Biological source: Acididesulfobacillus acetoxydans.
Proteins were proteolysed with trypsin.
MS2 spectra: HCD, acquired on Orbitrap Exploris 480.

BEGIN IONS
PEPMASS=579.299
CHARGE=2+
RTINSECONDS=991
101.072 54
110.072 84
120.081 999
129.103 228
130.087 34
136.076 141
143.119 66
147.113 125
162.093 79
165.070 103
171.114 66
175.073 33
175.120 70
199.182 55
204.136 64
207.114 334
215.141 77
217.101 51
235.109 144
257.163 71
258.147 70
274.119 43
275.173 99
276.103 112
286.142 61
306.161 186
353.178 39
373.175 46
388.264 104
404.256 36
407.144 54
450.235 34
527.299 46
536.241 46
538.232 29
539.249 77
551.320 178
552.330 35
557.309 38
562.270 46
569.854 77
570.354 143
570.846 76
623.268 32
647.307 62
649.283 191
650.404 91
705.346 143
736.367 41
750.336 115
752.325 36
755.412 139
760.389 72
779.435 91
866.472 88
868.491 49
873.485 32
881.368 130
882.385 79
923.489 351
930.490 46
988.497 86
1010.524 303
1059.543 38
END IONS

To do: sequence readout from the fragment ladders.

The precursor, m/z 579.299 with charge state 2+, has neutral mass 1156.583 Da.

y ladder, read from the C-terminal end, beginning with water plus a proton (19.018):
y1 147.113: +128.095 = K
y2 275.173: +128.060 = Q
y4 551.320: +276.147 = a gap that could be L/I + Y
y6 779.435: +228.115 = a gap that could be D + L/I, or E + V
y7 866.472: +87.037 = S
y8 923.489: +57.017 = G
y9 1010.524: +87.035 = S
From the last y ion up to MH+: 147.07 = F

Result: FSGS(228.115 Da)(276.147 Da)QK, incomplete where a mass is shown.

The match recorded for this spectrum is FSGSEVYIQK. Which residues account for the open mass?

228.115 = EV (calculated 228.111)
276.147 = YI (calculated 276.147)
The peptide's calculated mass is 1156.576 Da.

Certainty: 99%
Annotation:
* 147.113 = y1 +K
* 275.173 = y2 +Q
* 551.320 = y4 +YI
* 779.435 = y6 +EV
* 866.472 = y7 +S
* 923.489 = y8 +G
* 1010.524 = y9 +S
* 235.109 = b2 +FS
* 129.103 = y1-H2O
* 130.087 = y1-NH3
* 257.163 = y2-H2O
* 258.147 = y2-NH3
* 217.101 = b2-H2O
* 274.119 = b3-H2O
* 752.325 = b7-H2O
* 207.114 = a2
* 373.175 = int. GSEV
* 101.072 = imm. Q
* 120.081 = imm. F
* 136.076 = imm. Y
Further peaks fit a co-eluting peptide: VADLIDANAEK (2+), giving b2 171.114, b3 286.142, y6 647.307, y7 760.389, y9 988.497, y10 1059.543